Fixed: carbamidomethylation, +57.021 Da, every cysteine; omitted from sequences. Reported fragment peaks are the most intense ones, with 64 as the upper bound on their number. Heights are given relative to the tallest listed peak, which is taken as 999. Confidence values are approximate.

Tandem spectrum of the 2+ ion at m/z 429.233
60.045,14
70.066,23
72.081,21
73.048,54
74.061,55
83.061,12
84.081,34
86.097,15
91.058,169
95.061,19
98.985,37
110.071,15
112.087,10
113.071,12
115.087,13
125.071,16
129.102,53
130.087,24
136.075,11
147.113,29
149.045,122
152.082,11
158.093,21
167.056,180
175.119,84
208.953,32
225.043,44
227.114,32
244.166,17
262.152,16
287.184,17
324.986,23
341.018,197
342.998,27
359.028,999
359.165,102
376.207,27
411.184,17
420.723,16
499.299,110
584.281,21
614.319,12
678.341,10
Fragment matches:
mz,ion
60.05,a1
70.07,imm. P
72.08,imm. V
112.09,imm. R-NH3
158.09,y1-NH3
175.12,y1
227.11,b2-NH3
359.17,b3
420.72,precursor-NH3²⁺
499.30,y5
584.28,b6
614.32,y6
Assignment: SRDPGAVR
Estimated probability: 99%
Modified residues: none
Calculated mass: 856.4515 Da
Explained intensity: 17%
Protein: DNA replication licensing factor MCM7 (Mcm7, Q61881)
Neutral mass: 856.451 Da
Order not shown by the fragments: S1-R2, P4-A6

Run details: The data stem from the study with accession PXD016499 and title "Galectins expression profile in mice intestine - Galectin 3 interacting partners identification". Origin (species): Mus musculus. Sample details: strain: C57BL/6; material: jejunum enterocytes. Digest: trypsin. Fragmentation mode: HCD.